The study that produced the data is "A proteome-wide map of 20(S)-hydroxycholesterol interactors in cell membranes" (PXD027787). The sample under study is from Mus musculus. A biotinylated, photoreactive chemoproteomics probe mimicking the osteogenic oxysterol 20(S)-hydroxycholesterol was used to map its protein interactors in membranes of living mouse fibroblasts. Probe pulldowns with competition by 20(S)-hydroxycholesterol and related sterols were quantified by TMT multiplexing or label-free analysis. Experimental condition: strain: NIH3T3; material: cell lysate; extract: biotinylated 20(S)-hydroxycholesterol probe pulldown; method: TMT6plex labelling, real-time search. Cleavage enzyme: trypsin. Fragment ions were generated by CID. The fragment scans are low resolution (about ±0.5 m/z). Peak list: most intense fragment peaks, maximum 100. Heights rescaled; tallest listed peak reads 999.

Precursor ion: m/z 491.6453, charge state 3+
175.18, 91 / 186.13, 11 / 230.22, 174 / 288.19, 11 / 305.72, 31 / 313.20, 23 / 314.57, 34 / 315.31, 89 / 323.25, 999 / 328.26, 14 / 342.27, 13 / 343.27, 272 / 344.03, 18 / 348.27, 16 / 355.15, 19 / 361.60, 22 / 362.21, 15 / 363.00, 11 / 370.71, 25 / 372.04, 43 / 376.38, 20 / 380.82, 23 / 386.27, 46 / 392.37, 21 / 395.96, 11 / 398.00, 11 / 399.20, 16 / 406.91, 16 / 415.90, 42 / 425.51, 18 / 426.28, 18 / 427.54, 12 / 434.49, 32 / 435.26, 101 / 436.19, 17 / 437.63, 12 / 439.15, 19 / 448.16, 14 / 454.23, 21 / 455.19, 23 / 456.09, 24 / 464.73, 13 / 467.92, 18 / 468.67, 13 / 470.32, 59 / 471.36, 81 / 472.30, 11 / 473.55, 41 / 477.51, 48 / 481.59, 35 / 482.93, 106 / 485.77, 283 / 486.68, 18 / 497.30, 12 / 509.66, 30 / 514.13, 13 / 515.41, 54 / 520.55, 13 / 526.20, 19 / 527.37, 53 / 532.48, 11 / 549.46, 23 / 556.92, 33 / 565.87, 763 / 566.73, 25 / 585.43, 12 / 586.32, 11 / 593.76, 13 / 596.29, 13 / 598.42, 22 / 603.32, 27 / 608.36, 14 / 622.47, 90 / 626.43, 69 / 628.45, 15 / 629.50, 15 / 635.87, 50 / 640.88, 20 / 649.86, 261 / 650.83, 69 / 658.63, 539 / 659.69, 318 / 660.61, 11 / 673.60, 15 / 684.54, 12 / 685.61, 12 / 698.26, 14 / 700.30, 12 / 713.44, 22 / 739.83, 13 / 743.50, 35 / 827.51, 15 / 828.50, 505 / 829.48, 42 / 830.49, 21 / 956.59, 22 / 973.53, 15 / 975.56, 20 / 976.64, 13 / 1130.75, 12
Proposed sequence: [+229.1629]-IPSVSDLK[+229.1629]R 99%
Molecular formula: C60[13C]8H119N15[15N]2O18; Monoisotopic mass: 1471.9128 Da; Error: +0.9 ppm; Order not fixed by the main ion series: P2-S3
Fragment matches: y3(2+) (323.25), y8(2+) (565.87), b6 (828.50), precursor-H2O(3+) (485.77), b1 (343.27), b8(2+) (649.86), y1 (175.18), a1 (315.31), b7(2+) (471.36), b4 (626.43), y2-NH3 (515.41), b3 (527.37), y4-NH3 (743.50), y8-H2O(2+) (556.92), y4(2+) (380.82), b5 (713.44)